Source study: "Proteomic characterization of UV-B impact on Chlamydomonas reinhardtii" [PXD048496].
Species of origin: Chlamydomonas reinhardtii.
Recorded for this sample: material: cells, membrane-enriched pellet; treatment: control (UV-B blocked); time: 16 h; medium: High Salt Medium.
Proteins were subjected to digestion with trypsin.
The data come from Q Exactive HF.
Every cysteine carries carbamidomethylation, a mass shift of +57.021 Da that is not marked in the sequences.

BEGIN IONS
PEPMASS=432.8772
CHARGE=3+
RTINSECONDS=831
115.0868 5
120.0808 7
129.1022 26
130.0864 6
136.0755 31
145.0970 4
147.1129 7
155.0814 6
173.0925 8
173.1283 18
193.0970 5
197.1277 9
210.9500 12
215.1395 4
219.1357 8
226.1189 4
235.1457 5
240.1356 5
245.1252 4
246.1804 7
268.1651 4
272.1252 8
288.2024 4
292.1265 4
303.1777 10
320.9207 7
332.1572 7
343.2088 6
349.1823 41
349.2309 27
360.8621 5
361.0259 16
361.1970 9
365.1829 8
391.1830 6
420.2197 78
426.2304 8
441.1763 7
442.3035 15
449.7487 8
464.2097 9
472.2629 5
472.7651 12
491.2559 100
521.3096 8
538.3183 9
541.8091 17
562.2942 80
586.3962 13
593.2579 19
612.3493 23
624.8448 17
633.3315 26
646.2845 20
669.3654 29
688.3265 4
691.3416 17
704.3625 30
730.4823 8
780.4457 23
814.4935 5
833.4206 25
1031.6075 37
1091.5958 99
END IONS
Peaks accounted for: 136.0755 imm. Y, 145.0970 a2, 155.0814 b2-H2O, 173.0925 b2, 245.1252 y2-NH3, 272.1252 internal AEA, 292.1265 internal GYA, 332.1572 y3-NH3, 349.1823 y3, 420.2197 y4, 464.2097 b5, 491.2559 y5, 562.2942 y6, 593.2579 b6, 633.3315 y7, 646.2845 b7-H2O, 704.3625 y8, 833.4206 y9
Leading candidate: ATGYAEAAAAASSR
Match confidence: very high, 99%
Could also be: none
Molecular formula: C53H85N17O21
Calculated monoisotopic mass: 1295.6106 Da
Mass error: -0.6 ppm
Protein: Coatomer subunit beta (CHLRE_04g217921v5, A0A2K3DTG4)
Residues the ladder does not order: A1-T2, G3-A5, S12-R14